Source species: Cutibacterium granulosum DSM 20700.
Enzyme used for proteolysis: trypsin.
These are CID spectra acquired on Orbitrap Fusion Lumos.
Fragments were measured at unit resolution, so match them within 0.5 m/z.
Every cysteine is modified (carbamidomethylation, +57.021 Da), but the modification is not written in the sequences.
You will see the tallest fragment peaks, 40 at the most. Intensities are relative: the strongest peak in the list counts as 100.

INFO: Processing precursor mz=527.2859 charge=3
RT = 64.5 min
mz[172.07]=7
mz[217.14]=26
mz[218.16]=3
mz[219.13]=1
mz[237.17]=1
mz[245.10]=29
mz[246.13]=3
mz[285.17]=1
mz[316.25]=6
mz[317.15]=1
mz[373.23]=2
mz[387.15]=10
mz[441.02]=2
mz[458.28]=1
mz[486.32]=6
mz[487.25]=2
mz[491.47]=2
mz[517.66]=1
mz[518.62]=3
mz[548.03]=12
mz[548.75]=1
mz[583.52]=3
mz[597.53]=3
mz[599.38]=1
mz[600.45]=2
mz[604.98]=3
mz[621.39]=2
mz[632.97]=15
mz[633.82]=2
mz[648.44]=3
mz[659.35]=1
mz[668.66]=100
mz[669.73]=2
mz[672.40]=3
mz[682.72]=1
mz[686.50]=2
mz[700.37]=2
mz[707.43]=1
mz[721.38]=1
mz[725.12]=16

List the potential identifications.
* MLAGLLTGHWLPDR, near certain, 99%

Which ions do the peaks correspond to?
- y12^2+, 668.66
- b2, 245.10
- a2, 217.14
- y13^2+, 725.12
- y11^2+, 632.97
- y9^2+, 548.03
- y3, 387.15
- b3, 316.25
- b5, 486.32
- b11^2+, 597.53
- b5 iso1, 487.25